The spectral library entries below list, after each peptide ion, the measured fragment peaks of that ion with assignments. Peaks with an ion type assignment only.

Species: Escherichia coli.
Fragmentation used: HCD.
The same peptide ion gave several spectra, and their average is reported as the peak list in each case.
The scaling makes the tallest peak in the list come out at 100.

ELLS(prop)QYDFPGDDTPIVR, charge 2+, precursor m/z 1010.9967
<pre>
(175.120,18) = y1
(215.140,18) = a2
(407.156,7) = int(QYD)
(484.325,18) = y4
(485.253,7) = y9++
(585.377,22) = y5
(700.400,10) = y6
(969.502,100) = y9
(1116.579,27) = y10
(1231.600,22) = y11
(1394.673,22) = y12
(1395.658,14) = y12 isotope
</pre>
Chance of being right: 0.99

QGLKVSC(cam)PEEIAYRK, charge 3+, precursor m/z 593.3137
<pre>
(136.077,37) = imm(Y)
(147.114,12) = y1
(169.062,31) = b2-NH3
(186.089,100) = b2
(303.217,9) = y2
(314.174,11) = int(EIA)
(356.148,14) = int(PEE)
(466.282,19) = y3
(503.276,10) = y8++
(509.314,33) = b5-NH3
(537.319,55) = y4
(596.349,14) = b6-NH3
(650.407,23) = y5
(779.448,21) = y6
(1005.542,24) = y8
</pre>
Chance of being right: 0.99

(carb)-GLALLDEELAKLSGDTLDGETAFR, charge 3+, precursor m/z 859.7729
<pre>
(186.126,6) = a2
(200.141,10) = int(AK)
(214.120,53) = b2
(285.158,100) = b3
(374.123,6) = int(DEE)
(398.243,48) = b4
(487.207,8) = int(LDEE)
(494.277,10) = y4
(511.328,15) = b5
(680.341,38) = y6
(790.907,6) = y15++
(795.368,42) = y7
(847.450,5) = y16++
(884.442,9) = b8
(908.453,17) = y8
(976.496,8) = y18++
(1009.500,16) = y9
(1034.004,15) = y19++
(1068.567,6) = b10
(1081.550,6) = y20-H2O++
(1090.549,20) = y20++
(1124.535,7) = y10
(1147.100,9) = y21++
(1181.550,23) = y11
(1182.569,14) = y11 isotope
(1183.588,6) = y11 2nd isotope
(1268.585,32) = y12
(1381.672,21) = y13
(1509.772,7) = y14
</pre>
Chance of being right: 0.99

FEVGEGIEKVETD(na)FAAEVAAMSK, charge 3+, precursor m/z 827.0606
<pre>
(234.147,20) = y2
(244.095,10) = int(GEG)
(249.125,73) = a2
(277.120,100) = b2
(365.185,12) = y3
(376.189,9) = b3
(436.226,13) = y4
(507.267,10) = y5
(606.329,12) = y6
(728.339,9) = b13++
(735.034,17) = y21+++
(735.365,34) = y7
(806.408,24) = y8
(821.393,11) = p-NH3+++
(877.447,20) = y9
(937.432,10) = b17++
(959.473,18) = y18++
(1023.998,9) = y19++
(1024.516,25) = y10
(1043.505,11) = y20-H2O++
(1052.504,49) = y20++
(1093.540,10) = y21-NH3++
(1102.041,40) = y21++
(1161.539,10) = y11
</pre>
Chance of being right: 0.99